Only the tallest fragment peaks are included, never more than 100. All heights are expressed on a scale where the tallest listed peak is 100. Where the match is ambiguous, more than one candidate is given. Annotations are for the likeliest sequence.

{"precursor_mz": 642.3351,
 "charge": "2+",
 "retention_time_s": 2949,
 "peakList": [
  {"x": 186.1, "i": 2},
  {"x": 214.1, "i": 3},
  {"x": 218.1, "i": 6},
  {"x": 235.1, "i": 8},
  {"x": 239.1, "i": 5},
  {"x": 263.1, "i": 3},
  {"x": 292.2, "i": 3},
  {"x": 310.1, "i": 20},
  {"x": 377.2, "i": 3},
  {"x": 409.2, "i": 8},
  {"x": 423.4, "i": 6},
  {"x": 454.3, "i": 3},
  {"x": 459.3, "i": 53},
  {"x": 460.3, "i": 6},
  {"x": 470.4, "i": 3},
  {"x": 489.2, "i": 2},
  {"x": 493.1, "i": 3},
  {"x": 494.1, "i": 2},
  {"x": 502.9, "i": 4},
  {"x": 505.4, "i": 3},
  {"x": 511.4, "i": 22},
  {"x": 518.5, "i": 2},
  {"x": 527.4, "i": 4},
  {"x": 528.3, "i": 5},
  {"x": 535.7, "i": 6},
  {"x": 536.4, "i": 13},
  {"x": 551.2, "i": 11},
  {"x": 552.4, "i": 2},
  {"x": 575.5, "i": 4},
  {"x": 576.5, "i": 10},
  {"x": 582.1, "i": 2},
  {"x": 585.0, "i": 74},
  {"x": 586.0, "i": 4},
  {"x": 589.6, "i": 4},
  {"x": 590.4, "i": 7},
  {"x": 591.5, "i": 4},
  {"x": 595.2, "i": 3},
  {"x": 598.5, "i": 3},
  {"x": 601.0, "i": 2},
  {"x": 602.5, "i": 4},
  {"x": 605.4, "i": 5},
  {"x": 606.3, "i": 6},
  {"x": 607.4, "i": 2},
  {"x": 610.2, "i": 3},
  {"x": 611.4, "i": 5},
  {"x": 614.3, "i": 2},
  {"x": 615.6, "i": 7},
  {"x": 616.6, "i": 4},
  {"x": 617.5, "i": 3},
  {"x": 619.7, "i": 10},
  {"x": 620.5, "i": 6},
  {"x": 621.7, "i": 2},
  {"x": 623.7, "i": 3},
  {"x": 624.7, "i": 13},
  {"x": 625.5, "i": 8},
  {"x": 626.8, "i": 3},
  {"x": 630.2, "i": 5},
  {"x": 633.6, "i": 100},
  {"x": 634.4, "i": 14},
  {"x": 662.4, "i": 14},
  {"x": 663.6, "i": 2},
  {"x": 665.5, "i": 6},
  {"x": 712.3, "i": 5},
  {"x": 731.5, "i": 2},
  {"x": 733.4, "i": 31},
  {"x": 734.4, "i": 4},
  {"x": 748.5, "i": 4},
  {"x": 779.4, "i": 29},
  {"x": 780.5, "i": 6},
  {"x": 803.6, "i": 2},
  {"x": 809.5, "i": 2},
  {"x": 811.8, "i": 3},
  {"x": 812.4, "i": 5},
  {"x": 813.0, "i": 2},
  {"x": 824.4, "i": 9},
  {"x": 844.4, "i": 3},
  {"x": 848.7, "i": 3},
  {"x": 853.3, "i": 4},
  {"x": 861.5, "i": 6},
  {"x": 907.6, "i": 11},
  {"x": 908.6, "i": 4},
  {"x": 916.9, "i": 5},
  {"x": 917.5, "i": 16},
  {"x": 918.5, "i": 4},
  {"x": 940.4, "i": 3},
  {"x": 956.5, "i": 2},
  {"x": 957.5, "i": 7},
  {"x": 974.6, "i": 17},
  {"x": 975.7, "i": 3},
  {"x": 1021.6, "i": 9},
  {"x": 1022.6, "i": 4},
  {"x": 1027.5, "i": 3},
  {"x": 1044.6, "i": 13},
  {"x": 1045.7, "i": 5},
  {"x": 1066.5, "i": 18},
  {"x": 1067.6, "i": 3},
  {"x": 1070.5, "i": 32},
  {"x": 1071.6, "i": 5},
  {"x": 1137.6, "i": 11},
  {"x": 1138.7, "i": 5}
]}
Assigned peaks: 310.1 (y2 +YK) | 423.4 (y3 +I) | 536.4 (y4 +L) | 665.5 (y5 +E) | 779.4 (y6 +N) | 907.6 (y7 +K) | 1021.6 (y8 +N) | 511.4 (y8(2+)) | 585.0 (y9(2+) +F) | 263.1 (b2 +DF) | 377.2 (b3 +N) | 505.4 (b4 +K) | 748.5 (b6 +NE) | 861.5 (b7 +L) | 974.6 (b8 +I) | 1137.6 (b9 +Y) | 292.2 (y2-H2O) | 844.4 (b7-NH3) | 956.5 (b8-H2O) | 957.5 (b8-NH3) | 235.1 (a2) | 633.6 (prec-H2O(2+)) | 780.5 (y6 13C) | 908.6 (y7 13C) | 975.7 (b8 13C) | 1022.6 (y8 13C) | 1138.7 (b9 13C)
Candidate: DFNKNELIYK (confident)
Mods: none; Molecular formula: C59H90N14O18; Calculated mass: 1282.6558 Da; Intensity explained: 45%; Bonds covered: 9 of 9; From protein: 4-amino-4-deoxychorismate lyase (pabC, A0A0H3KBG6); Location: 169-178; Precursor neutral mass: 1282.656 Da

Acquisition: Source organism: Staphylococcus aureus subsp. aureus str. Newman. The sample: strain: Newman; material: cells; medium: chemically defined medium without methionine; treatment: methionine addition after methionine deprivation; dose: 10 mM methionine; time: 60 min after methionine addition; method: Orbitrap Elite, label-free. Protease used: trypsin. Peptide fragmentation: CID. Fragment masses are of low resolution, good to about 0.5 m/z.